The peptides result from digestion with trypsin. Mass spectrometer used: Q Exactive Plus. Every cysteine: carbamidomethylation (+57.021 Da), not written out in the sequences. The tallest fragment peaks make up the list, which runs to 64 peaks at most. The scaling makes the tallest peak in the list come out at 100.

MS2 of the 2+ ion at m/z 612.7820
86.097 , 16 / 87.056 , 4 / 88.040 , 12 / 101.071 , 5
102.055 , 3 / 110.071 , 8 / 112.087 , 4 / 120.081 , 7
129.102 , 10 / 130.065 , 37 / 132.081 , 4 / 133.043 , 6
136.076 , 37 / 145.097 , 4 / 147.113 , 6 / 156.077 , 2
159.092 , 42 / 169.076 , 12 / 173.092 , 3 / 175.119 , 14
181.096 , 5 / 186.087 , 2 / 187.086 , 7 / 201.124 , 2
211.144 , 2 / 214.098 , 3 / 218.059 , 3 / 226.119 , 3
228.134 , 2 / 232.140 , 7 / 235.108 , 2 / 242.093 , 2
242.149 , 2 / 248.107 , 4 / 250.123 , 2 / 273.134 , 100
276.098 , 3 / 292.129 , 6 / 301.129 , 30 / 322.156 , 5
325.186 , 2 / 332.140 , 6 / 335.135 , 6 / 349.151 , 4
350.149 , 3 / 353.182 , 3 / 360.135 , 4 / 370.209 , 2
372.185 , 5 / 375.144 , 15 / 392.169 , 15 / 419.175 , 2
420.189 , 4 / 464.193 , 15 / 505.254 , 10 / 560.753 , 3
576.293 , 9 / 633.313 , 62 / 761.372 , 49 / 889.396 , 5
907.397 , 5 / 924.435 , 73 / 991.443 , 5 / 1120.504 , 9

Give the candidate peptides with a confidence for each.
NWYQGAICGR
Confidence in the match: firm
Competing matches: none

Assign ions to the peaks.
273.134	a2+
924.435	y8+
633.313	y6+
761.372	y7+
159.092	Imm-W
136.076	Imm-Y
301.129	b2+
86.097	Imm-L/I
464.193	b3+
375.144	y3-NH3+
392.169	y3+
175.119	y1+
505.254	y4+
576.293	y5+
232.140	y2+
292.129	internal YQ
133.043	Imm-C(cam)
322.156	internal WY-CO
101.071	Imm-Q
420.189	internal YQGA
112.087	Imm-R-NH3
87.056	a1+
349.151	internal YQG
350.149	internal WY
218.059	internal CG
370.209	internal QGAI
186.087	internal QG
242.149	internal GAI

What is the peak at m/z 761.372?
That's y7+ at m/z 761.372, in other words the last 7 residues (QGAICGR), charge 1+.